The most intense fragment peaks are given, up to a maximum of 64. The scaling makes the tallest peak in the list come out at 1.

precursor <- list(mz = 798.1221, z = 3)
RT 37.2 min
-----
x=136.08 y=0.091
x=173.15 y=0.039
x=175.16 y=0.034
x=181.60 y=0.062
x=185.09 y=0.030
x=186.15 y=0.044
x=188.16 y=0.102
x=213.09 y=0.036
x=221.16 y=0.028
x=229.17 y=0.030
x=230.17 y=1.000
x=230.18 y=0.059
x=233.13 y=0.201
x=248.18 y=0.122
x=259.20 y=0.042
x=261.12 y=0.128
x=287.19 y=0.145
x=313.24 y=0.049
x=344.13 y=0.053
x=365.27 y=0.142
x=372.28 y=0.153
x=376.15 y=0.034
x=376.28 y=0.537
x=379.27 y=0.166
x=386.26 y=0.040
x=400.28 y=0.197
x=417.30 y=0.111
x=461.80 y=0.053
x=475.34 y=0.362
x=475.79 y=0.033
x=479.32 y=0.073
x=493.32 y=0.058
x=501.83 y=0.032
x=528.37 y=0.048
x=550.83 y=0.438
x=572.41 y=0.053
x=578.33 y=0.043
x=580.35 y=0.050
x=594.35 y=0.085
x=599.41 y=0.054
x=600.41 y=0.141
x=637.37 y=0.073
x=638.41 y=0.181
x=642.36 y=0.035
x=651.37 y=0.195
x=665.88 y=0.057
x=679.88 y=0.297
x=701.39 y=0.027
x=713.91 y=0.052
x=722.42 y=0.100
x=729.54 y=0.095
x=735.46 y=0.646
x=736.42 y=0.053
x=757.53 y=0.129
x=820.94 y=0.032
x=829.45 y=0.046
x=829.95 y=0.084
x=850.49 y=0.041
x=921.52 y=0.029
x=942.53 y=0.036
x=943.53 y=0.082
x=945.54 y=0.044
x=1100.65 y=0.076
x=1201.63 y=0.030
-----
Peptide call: (tmt)-GLK(tmt)PMDSNGLADPYVK(tmt) (confidence 99%)
Mods: a TMT 6/10/11-plex tag on the N-terminus, a TMT 6/10/11-plex tag on K3 and a TMT 6/10/11-plex tag on K16
Calculated mass: 2391.3441 Da
Mass error: +0.2 ppm
Matched intensity: 75%
Cleavages seen: 14 of 15
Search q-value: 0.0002
Protein match: Rabphilin-3A (Rph3a, P47709)
Species: Rattus norvegicus
Peak annotations: 230.17 (whole tag), 735.46 (y4), 376.28 (y1), 550.83 (b6^2), 475.34 (y2), 679.88 (b9^2), 233.13 (int. PY-CO), 400.28 (b2), 651.37 (b8^2), 638.41 (y3), 379.27 (b3^2), 372.28 (a2), 287.19 (b1), 757.53 (b3), 261.12 (int. PY), 729.54 (a3), 136.08 (imm Y), 594.35 (b7^2), 829.95 (b12^2 M+1), 1100.65 (b6), 493.32 (b5^2), 736.42 (b10^2), 344.13 (int. PMD), 829.45 (b12^2), 259.20 (a1), 850.49 (y5), 213.09 (int. DP), 642.36 (b8-H2O^2), 376.15 (int. DPY), 820.94 (b12-NH3^2), 185.09 (int. DP-CO), 921.52 (y6), 701.39 (int. K(tmt)PMD)

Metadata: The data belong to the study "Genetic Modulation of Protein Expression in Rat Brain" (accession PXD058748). The biological material was derived from Rattus norvegicus. Conditions of this sample: material: whole brain. Digestion of the proteins employed trypsin. Instrument: Orbitrap Fusion; fragmentation: HCD.